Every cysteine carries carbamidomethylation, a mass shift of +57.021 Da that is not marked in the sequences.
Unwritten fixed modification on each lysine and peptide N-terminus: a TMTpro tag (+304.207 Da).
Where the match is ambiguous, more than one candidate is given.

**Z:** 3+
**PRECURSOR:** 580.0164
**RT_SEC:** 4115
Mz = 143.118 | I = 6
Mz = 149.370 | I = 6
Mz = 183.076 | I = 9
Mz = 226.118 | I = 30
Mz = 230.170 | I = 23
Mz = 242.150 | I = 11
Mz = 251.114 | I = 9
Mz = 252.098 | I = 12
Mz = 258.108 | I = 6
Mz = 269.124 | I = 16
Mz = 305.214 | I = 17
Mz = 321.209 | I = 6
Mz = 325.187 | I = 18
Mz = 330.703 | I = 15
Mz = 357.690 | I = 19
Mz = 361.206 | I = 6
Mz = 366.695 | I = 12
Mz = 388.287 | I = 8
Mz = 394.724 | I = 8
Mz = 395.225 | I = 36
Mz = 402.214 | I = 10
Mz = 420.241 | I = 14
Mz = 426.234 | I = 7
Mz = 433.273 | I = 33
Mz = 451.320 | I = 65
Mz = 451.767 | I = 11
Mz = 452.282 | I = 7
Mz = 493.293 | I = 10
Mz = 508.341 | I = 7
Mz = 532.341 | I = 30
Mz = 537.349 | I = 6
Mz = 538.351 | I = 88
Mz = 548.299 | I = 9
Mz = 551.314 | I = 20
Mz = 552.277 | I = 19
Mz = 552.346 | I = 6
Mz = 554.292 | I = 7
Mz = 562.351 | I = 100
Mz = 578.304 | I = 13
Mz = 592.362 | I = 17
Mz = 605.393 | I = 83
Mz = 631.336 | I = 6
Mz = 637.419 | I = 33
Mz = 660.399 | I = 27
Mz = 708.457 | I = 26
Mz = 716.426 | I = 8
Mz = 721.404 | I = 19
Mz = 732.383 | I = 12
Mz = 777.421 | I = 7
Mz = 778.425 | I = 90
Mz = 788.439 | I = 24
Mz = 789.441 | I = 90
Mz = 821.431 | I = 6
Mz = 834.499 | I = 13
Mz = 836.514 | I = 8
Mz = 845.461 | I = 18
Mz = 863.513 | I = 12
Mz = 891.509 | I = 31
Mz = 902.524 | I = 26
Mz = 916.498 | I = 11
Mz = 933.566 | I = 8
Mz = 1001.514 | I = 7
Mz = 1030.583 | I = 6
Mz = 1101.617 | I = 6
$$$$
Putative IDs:
1. QVQELQAVSK (high)
Chemical formula: C64[13C]14H134N16[15N]4O23
Intensity explained: 34%
Cleavages seen: 9 of 9
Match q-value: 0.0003
Species: Homo sapiens
Observed mass: 1737.027 Da
Order taken from the database: none
Peak annotations:
m/z 451.320: y1
m/z 538.351: y2
m/z 637.419: y3
m/z 708.457: y4
m/z 836.514: y5
m/z 433.273: b1
m/z 532.341: b2
m/z 660.399: b3
m/z 789.441: b4
m/z 902.524: b5
m/z 1030.583: b6
m/z 1101.617: b7
m/z 305.214: intact tag

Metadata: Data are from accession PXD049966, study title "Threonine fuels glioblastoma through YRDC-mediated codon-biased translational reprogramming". This sample is of Homo sapiens origin. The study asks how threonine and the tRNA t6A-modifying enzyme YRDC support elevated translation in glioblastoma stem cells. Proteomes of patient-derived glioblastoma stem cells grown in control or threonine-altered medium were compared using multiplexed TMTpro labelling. Sample details: strain: GSC456; material: glioblastoma stem cells; health: glioblastoma; fraction: 04. The digestion used trypsin. Spectra from Orbitrap Fusion Lumos, fragmentation method HCD.